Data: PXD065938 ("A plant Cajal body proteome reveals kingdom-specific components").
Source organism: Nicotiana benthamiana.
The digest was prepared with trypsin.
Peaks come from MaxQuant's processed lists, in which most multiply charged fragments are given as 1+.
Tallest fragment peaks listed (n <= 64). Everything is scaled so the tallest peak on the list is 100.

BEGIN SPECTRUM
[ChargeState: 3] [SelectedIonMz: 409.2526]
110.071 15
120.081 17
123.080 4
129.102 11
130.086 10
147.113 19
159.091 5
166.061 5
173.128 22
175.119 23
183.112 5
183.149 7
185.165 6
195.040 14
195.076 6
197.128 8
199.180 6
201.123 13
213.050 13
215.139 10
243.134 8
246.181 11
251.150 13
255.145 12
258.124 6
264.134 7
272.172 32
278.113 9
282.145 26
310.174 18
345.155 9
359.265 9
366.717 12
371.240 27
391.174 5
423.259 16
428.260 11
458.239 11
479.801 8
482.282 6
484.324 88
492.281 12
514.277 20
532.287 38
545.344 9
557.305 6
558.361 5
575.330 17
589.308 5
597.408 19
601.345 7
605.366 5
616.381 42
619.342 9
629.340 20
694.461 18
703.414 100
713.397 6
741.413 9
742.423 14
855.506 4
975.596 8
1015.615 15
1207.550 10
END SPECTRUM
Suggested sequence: LHPPSPLLVPR (0.99)
Elemental formula: C58H96N16O13 | Calculated mass: 1224.7343 Da | Precursor error: +1.4 ppm | Cleavages seen: 7 of 10 | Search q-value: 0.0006
Assigned peaks:
- 110.071: immonium H
- 175.119: y(1)
- 251.150: b(2)
- 255.145: y(2)-NH3
- 264.134: int(PPS-H2O)
- 272.172: y(2)
- 282.145: int(PPS)
- 371.240: y(3)
- 428.260: b(8) 2+
- 484.324: y(4)
- 492.281: int(PPSPL)
- 514.277: b(5)-H2O
- 532.287: b(5)
- 597.408: y(5)
- 601.345: a(6)
- 605.366: int(PPSPLL)
- 629.340: b(6)
- 694.461: y(6)
- 742.423: b(7)
- 855.506: b(8)
- 975.596: y(9)